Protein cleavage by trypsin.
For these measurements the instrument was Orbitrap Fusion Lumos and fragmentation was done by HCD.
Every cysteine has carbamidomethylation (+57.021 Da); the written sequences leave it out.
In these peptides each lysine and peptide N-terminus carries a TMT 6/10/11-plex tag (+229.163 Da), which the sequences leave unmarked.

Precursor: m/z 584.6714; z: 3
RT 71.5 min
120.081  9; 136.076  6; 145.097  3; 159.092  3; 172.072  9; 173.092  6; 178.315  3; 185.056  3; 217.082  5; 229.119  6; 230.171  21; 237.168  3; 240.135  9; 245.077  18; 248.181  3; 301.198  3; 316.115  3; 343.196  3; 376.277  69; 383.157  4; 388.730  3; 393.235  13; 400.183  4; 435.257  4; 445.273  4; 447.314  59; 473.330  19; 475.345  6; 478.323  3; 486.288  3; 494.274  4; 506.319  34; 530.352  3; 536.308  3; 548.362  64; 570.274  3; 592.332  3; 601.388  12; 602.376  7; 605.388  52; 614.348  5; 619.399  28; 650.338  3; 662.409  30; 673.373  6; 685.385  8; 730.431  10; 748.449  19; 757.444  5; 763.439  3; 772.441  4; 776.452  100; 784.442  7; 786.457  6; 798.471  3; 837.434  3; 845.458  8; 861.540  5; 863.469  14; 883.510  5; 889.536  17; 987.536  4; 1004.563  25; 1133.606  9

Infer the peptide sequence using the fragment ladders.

At charge 3+, a precursor m/z of 584.6714 gives a neutral mass of 1750.992 Da.

Take water plus a proton (19.018) as the start and read the y series from the C-terminus:
y1 376.277: +357.259 = K(+229.16)
y2 447.314: +71.037 = A
y3 548.362: +101.048 = T
y4 619.399: +71.037 = A
y5 748.449: +129.050 = E
y6 863.469: +115.020 = D
Going from the last y ion to the whole peptide (MH+): 888.53 = a gap, not read here

b fragments, read from the N-terminus, starting with one proton (1.007):
b1 393.235: +392.228 = Y with the terminal +229.16
b2 506.319: +113.084 = L/I
b3 605.388: +99.069 = V
b4 662.409: +57.021 = G
b5 776.452: +114.043 = N
b6 889.536: +113.084 = L/I
b7 1004.563: +115.027 = D
b8 1133.606: +129.043 = E

The peptide assignment is YLVGNIDEATAK, for which the calculated mass is 1750.987 Da. Note that the steps do not separate L from I.

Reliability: secure, 99%
Interpreted peaks: {"y1": 376.277, "y2": 447.314, "y3": 548.362, "y4": 619.399, "y5": 748.449, "y6": 863.469, "b1": 393.235, "b2": 506.319, "b3": 605.388, "b4": 662.409, "b5": 776.452, "b6": 889.536, "b7": 1004.563, "b8": 1133.606, "y3-H2O": 530.352, "y4-H2O": 601.388, "y4-NH3": 602.376, "y4-H2O 2+": 301.198, "y5-H2O": 730.431, "y6-H2O": 845.458, "b7-NH3": 987.536, "a2": 478.323, "a6": 861.540, "AT-CO internal": 145.097, "GN internal": 172.072, "AT internal": 173.092, "DE-CO internal": 217.082, "ID internal": 229.119, "DE internal": 245.077, "DEA internal": 316.115, "GNID internal": 400.183, "imm Y": 136.076, "cleaved tag": 230.171}